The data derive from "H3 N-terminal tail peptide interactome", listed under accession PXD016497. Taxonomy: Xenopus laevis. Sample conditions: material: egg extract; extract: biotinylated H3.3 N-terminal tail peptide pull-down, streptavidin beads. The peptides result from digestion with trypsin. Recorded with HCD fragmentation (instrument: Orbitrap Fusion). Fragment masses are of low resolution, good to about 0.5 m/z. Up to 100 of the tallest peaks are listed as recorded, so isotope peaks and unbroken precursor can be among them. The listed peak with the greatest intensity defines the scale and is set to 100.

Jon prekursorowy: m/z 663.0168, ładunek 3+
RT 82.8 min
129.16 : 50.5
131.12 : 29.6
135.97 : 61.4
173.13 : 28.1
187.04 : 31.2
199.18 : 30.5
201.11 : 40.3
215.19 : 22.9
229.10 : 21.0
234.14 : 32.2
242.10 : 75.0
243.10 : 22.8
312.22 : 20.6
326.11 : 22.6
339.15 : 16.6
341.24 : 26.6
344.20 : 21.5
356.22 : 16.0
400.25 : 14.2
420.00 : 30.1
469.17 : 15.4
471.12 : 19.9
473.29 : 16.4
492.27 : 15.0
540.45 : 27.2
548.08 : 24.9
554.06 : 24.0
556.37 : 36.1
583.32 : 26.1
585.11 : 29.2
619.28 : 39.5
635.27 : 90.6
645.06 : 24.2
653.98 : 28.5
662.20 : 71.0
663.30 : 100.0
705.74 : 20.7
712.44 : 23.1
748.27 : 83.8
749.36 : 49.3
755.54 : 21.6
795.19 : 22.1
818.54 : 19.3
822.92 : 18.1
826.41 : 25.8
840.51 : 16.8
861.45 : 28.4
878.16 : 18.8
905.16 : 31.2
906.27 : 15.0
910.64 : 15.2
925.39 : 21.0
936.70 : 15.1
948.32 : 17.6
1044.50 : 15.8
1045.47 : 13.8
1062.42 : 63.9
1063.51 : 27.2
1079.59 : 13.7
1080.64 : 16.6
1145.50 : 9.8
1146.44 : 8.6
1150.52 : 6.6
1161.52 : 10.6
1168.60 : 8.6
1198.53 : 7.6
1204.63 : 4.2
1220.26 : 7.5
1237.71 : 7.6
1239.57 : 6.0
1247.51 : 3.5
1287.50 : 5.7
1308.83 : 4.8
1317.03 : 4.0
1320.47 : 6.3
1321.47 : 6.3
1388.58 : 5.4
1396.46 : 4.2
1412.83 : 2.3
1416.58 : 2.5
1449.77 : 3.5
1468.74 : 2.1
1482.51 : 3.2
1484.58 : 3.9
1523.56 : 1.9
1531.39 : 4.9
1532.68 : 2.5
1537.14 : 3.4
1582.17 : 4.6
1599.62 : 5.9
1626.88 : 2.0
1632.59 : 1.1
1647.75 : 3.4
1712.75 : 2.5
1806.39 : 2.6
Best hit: LQVELENVNSLLSQADSK (confidence 0.99)
Modifications: none; Chemical formula: C84H143N23O32; Precursor mass error: +0.8 ppm; Explained intensity: 35%; Taxon: Xenopus laevis; Precursor neutral mass: 1986.029 Da; Order not shown by the fragments: L1-Q2, E4-L5, S13-Q14, A15-D16, S17-K18
Annotated peaks: y6+ = 635.27; y7+ = 748.27; b2+ = 242.10; y10+ = 1062.42; y1-H2O+ = 129.16; y7+ isotope = 749.36; y2+ = 234.14; y4+ = 420.00; y8+ = 861.45; y10+ isotope = 1063.51; b3+ = 341.24; b5+ = 583.32; b7+ = 826.41; b6+ = 712.44; b8+ = 925.39; y9+ = 948.32; y10-H2O+ = 1044.50; y11+ = 1161.52; b11+ = 1239.57